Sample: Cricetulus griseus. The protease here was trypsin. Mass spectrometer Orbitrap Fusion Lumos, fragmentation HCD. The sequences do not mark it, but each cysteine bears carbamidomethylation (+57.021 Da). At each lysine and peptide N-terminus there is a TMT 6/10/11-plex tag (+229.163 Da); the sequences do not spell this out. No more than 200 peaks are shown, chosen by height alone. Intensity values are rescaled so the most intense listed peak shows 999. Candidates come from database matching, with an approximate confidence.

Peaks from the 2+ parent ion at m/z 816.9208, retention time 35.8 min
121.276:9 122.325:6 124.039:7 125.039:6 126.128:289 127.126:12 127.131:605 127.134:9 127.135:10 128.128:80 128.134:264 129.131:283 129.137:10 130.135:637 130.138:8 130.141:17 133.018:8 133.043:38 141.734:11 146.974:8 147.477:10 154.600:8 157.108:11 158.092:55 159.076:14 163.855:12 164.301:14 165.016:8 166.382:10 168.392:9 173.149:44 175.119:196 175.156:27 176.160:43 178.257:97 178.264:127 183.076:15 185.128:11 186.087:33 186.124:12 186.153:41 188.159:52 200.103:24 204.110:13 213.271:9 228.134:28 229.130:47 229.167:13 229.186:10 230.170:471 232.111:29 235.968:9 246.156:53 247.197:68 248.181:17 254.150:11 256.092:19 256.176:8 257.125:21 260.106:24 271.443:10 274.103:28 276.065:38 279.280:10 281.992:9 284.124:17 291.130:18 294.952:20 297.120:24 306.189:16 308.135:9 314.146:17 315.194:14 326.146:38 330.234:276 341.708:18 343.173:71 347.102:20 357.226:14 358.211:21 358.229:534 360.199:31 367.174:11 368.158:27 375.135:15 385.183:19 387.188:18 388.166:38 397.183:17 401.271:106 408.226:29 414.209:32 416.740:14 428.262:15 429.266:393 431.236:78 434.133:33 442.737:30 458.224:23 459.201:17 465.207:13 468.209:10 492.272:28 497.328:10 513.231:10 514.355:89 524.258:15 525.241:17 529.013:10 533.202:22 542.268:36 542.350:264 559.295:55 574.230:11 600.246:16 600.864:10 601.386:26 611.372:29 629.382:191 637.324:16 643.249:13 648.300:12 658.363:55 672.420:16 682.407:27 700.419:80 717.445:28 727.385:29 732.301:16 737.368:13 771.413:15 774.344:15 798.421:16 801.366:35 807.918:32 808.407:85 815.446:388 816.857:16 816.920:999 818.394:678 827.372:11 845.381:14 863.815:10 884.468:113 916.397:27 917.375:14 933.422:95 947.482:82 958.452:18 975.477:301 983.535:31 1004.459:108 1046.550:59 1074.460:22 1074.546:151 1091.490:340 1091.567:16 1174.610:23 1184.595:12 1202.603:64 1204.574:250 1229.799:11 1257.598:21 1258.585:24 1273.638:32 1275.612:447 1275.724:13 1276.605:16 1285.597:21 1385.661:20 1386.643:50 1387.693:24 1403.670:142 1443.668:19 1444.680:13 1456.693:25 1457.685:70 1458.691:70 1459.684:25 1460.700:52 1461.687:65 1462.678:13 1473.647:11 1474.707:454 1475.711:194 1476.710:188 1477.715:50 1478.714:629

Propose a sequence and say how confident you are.
- QALSADCVQANAR (confident, 99%)

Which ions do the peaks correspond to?
175.119 y1; 246.156 y2; 360.199 y3; 431.236 y4; 559.295 y5; 658.363 y6; 933.422 y8; 1004.459 y9; 1091.490 y10; 1204.574 y11; 1275.612 y12; 358.229 b1; 429.266 b2; 542.350 b3; 629.382 b4; 700.419 b5; 975.477 b7; 1074.546 b8; 1202.603 b9; 1273.638 b10; 1387.693 b11; 157.108 y1-H2O; 158.092 y1-NH3; 229.130 y2-NH3; 343.173 y3-NH3; 414.209 y4-NH3; 542.268 y5-NH3; 801.366 y7-NH3; 916.397 y8-NH3; 1074.460 y10-NH3; 1257.598 y12-H2O; 1258.585 y12-NH3; 611.372 b4-H2O; 682.407 b5-H2O; 798.421 b6-NH3; 958.452 b7-NH3; 1184.595 b9-H2O; 330.234 a1; 401.271 a2; 514.355 a3; 601.386 a4; 672.420 a5; 947.482 a7; 1046.550 a8; 1174.610 a9; 807.918 precursor-H2O(2+); 808.407 precursor-NH3(2+); 816.920 precursor(2+); 159.076 internal SA; 185.128 internal AL; 186.087 internal AN; 200.103 internal QA; 228.134 internal VQ; 232.111 internal CV-CO; 256.092 internal SAD-H2O; 257.125 internal ANA; 260.106 internal CV; 274.103 internal SAD; 276.065 internal DC; 314.146 internal QAN; 347.102 internal ADC; 375.135 internal DCV; 385.183 internal QANA; 387.188 internal LSAD; 388.166 internal CVQ; 434.133 internal SADC; 459.201 internal CVQA; 133.043 immonium C(cam); 230.170 whole tag; 126.128 tag reporter; 127.126 tag reporter; 127.131 tag reporter; 127.134 tag reporter; 127.135 tag reporter; 128.128 tag reporter; 128.134 tag reporter; 129.131 tag reporter; 129.137 tag reporter; 130.135 tag reporter; 130.138 tag reporter; 130.141 tag reporter; 1276.605 y12+i

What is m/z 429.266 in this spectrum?
The peak at m/z 429.266 belongs to b2, i.e. the first 2 residues (QA), charge 1+.

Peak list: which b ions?
b1, b2, b3, b4, b5, b7, b8, b9, b10 and b11.